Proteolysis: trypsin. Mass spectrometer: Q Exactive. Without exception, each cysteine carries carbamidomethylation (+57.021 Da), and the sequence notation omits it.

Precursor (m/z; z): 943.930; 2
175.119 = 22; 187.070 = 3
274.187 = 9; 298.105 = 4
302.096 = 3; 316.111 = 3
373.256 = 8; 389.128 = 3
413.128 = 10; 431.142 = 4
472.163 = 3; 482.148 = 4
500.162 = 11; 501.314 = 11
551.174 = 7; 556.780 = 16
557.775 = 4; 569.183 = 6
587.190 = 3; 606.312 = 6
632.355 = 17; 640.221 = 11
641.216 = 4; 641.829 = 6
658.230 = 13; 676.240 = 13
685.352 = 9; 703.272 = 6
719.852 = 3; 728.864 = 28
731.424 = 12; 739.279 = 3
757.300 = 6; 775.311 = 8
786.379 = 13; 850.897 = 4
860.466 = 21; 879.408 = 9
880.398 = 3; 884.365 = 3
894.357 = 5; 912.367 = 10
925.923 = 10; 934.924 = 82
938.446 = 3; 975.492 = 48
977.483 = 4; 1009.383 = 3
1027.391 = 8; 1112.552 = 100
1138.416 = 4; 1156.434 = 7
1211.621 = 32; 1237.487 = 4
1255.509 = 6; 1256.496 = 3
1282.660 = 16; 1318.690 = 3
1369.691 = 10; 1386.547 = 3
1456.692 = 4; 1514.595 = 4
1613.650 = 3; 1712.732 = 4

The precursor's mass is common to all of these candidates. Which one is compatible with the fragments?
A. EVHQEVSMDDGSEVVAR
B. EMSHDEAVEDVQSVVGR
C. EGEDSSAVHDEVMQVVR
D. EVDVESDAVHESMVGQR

The answer is C.

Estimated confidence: 0.99
Peak labels: y1 175.119, y2 274.187, y3 373.256, y4 501.314, y5 632.355, y6 731.424, y7 860.466, y8 975.492, y9 1112.552, y9^2 556.780, y10 1211.621, y10^2 606.312, y11 1282.660, y11^2 641.829, y12 1369.691, y12^2 685.352, y13^2 728.864, y14^2 786.379, y15^2 850.897, y16^2 879.408, b2 187.070, b3 316.111, b4 431.142, b7 676.240, b8 775.311, b9 912.367, b10 1027.391, b11 1156.434, b12 1255.509, b13 1386.547, b14 1514.595, b16 1712.732, y13-H2O^2 719.852, b3-H2O 298.105, b4-H2O 413.128, b5-H2O 500.162, b6-H2O 587.190, b7-H2O 658.230, b8-H2O 757.300, b9-H2O 894.357, b10-H2O 1009.383, b11-H2O 1138.416, b12-H2O 1237.487, prec-H2O^2 934.924, int(GED) 302.096, int(GEDS) 389.128